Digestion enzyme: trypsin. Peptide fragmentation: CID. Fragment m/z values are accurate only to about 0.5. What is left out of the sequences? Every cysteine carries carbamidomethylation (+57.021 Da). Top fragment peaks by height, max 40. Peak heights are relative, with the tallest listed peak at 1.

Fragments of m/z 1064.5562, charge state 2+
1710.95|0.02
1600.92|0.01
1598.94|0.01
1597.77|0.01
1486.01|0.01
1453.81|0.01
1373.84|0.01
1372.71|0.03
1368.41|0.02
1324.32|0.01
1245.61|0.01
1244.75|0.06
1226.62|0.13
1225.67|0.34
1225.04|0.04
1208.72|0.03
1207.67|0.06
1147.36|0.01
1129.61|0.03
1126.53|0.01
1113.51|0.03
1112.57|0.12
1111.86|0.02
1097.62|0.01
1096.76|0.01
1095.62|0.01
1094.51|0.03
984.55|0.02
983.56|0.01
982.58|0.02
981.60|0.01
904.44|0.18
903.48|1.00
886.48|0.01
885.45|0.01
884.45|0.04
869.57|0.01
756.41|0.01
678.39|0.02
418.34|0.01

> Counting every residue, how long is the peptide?
18 residues in total.

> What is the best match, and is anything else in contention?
{"VEIDADLQDLIPQFIENR": 0.99}

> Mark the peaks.
y5 = 678.39; b7 = 756.41; b8 = 884.45; y7 = 903.48; y7 M+1 = 904.44; b10-H2O = 1094.51; b10 = 1112.57; b10 M+1 = 1113.51; y9 = 1129.61; b11-H2O = 1207.67; b11 = 1225.67; b11 M+1 = 1226.62; y10 = 1244.75; y10 M+1 = 1245.61; y11 = 1372.71; y11 M+1 = 1373.84; b15 = 1710.95

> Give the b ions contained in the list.
b7, b8, b10, b11 and b15.

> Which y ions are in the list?
y5, y7, y9, y10 and y11.

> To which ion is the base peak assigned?
The ion y7 accounts for m/z 903.48: the last 7 residues (PQFIENR), charge 1+.